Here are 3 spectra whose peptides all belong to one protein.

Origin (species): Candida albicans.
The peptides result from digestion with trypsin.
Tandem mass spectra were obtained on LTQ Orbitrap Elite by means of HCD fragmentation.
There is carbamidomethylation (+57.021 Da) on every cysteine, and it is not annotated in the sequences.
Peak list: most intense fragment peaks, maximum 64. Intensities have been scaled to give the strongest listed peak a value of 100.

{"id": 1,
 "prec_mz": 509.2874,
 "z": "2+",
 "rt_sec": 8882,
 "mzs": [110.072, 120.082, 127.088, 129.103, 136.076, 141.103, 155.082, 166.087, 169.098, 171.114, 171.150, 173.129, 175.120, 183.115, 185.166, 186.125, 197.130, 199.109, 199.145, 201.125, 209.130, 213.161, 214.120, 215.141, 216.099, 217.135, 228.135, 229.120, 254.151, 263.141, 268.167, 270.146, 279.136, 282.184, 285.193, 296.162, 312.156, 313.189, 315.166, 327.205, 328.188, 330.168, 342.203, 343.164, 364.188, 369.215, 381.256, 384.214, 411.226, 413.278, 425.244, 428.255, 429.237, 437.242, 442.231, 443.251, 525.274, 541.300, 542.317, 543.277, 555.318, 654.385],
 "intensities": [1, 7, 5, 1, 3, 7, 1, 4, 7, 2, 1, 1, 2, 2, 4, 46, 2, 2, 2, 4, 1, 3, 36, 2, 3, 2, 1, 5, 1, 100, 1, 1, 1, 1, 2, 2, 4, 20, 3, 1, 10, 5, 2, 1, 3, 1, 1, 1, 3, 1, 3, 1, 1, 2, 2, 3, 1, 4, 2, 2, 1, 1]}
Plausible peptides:
* NVVLDLTPF (high, 98%)
Fragment annotation:
y1: 166.09
y2: 263.14
y3: 364.19
b2: 214.12
b3: 313.19
b5: 541.30
b6: 654.39
b3-NH3: 296.16
a2: 186.13
a3: 285.19
internal TP-CO: 171.11
internal VV-CO: 171.15
internal VL-CO: 185.17
internal LT-H2O: 197.13
internal TP: 199.11
internal VV: 199.15
internal LD-CO: 201.13
internal VL: 213.16
internal LT: 215.14
internal LD: 229.12
internal DLT-H2O: 312.16
internal VLD: 328.19
internal DLT: 330.17
internal LDL: 342.20
internal LDLT: 443.25
F immonium: 120.08

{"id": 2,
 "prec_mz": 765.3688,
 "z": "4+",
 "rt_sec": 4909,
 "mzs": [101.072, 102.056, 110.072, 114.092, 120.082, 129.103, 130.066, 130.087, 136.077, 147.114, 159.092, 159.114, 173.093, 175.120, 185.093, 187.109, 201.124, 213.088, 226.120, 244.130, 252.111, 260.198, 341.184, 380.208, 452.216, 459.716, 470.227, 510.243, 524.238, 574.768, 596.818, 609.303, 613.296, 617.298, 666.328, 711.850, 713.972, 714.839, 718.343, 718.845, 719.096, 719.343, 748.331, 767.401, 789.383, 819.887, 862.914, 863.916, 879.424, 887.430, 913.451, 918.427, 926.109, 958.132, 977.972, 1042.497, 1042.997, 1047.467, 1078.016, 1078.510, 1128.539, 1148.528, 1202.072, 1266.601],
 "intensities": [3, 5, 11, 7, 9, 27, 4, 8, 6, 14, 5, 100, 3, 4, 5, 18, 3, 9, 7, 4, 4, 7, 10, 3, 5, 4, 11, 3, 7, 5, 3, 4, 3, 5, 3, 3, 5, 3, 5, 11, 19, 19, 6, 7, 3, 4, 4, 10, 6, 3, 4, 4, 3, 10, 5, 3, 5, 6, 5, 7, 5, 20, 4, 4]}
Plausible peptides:
* SVPDKEFTAEEVAQHNKPGDCWCIIK (high, 99%)
Fragment annotation:
y1: 147.11
y2: 260.20
y6: 879.42
y9: 1148.53
y9++: 574.77
y14++: 863.92
y15++: 913.45
y15+++: 609.30
y16++: 977.97
y17++: 1042.50
y18++: 1078.02
y19++: 1128.54
y20++: 1202.07
y21++: 1266.60
y22+++: 887.43
y24+++: 958.13
y24++++: 718.85
b2: 187.11
y1-H2O: 129.10
y1-NH3: 130.09
y13-NH3++: 819.89
a2: 159.11
internal TA: 173.09
internal PD-CO: 185.09
internal PD: 213.09
internal DK: 244.13
internal HN: 252.11
internal PDK: 341.18
internal HNK: 380.21
internal PDKE: 470.23
internal PDKEF: 617.30
internal PDKEFT: 718.34
Q immonium: 101.07
E immonium: 102.06
H immonium: 110.07
F immonium: 120.08
W immonium: 159.09
y24++++ iso1: 719.10
y24++++ iso2: 719.34
y17++ iso1: 1043.00
y18++ iso1: 1078.51

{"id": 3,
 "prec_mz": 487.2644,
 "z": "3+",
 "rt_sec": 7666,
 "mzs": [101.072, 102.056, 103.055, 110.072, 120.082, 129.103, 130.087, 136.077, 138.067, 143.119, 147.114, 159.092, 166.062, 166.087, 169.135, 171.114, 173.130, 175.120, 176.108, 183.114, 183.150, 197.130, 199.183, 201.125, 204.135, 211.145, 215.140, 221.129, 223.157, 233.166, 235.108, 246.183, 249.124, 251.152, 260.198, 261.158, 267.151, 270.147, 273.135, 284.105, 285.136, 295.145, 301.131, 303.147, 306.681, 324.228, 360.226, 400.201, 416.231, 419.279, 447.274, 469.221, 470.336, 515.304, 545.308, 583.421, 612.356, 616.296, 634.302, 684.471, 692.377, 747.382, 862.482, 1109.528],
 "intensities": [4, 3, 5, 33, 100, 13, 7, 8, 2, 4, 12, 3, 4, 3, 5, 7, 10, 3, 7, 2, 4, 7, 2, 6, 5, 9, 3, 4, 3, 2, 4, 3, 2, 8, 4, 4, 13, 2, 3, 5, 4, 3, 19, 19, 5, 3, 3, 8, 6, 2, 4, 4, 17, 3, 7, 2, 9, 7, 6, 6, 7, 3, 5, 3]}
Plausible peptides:
* YHVSFITPVLHF (high, 99%)
Fragment annotation:
y1: 166.09
y2: 303.15
y3: 416.23
y4: 515.30
y5: 612.36
y5++: 306.68
b2: 301.13
b3: 400.20
b5: 634.30
b6: 747.38
y2-H2O: 285.14
b4-H2O: 469.22
b5-H2O: 616.30
a2: 273.14
internal PV-CO: 169.14
internal PV: 197.13
internal IT: 215.14
internal LH-CO: 223.16
internal SF: 235.11
internal LH: 251.15
internal PVLH: 447.27
H immonium: 110.07
F immonium: 120.08
Y immonium: 136.08

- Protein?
  Fumarate reductase (OSM2, Q5AKX2).

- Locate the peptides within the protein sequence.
  YHVSFITPVLHF (407-418), SVPDKEFTAEEVAQHNKPGDCWCIIK (561-586), NVVLDLTPF (587-595).

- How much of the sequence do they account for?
  47 out of 648 residues (7%).